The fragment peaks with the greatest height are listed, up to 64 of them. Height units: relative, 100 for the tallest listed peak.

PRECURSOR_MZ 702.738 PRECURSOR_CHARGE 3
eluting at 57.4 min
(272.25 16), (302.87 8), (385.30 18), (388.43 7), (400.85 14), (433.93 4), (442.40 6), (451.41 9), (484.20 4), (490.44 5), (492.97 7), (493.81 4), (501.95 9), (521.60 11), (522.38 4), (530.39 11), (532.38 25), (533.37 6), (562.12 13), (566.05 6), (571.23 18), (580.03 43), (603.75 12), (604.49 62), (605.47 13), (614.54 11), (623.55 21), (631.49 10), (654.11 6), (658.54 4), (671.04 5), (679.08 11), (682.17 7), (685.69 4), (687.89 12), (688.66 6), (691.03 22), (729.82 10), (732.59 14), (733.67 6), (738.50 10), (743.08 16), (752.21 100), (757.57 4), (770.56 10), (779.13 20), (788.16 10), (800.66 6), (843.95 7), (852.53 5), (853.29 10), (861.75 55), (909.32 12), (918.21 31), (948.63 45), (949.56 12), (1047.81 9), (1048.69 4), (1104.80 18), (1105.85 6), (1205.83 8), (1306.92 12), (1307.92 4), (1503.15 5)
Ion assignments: 272.25 = y2 +PR; 385.30 = y3 +L; 532.38 = y4 +F; 631.49 = y5 +V; 732.59 = y6 +T; 948.63 = y8 +SE; 1047.81 = y9 +V; 1104.80 = y10 +G; 1205.83 = y11 +T; 603.75 = y11^2; 1306.92 = y12 +T; 654.11 = y12^2; 1503.15 = y14 +PV; 752.21 = y14^2; 604.49 = b3 +NGK[+304.2071]; 302.87 = b3^2; 800.66 = b5 +PV; 400.85 = b5^2; 451.41 = b6^2 +T; 501.95 = b7^2 +T; 530.39 = b8^2 +G; 580.03 = b9^2 +V; 623.55 = b10^2 +S; 687.89 = b11^2 +E; 738.50 = b12^2 +T; 788.16 = b13^2 +V; 918.21 = b15^2 +FL; 743.08 = y14-H2O^2; 521.60 = b8-H2O^2; 571.23 = b9-H2O^2; 679.08 = b11-H2O^2; 779.13 = b13-H2O^2; 852.53 = b14-H2O^2; 909.32 = b15-H2O^2; 614.54 = b10-H2O^2 or y5-NH3; 861.75 = b14^2 or y7; 533.37 = y4+i; 605.47 = b3+i; 733.67 = y6+i; 949.56 = y8+i; 1048.69 = y9+i; 1105.85 = y10+i; 1307.92 = y12+i
Peptide call: NGK[+304.2071]PVTTGVSETVFLPR (confidence 99%)
Molecular formula: C88[13C]7H157N23[15N]2O28 | Calculated mass: 2105.1805 Da | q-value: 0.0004 | From protein: HLA class II histocompatibility antigen, DR alpha chain (HLA-DRA, P01903) | Taxon: Homo sapiens | Neutral mass: 2105.192 Da | Residues whose order the peaks leave open: N1-K3, P4-V5, P16-R17

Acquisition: The analysed material came from Homo sapiens. Recorded for this sample: strain: Ramos; material: cells. Enzyme used for proteolysis: trypsin. Precursors were fragmented using CID. MS2 resolution: low (0.5 m/z tolerance).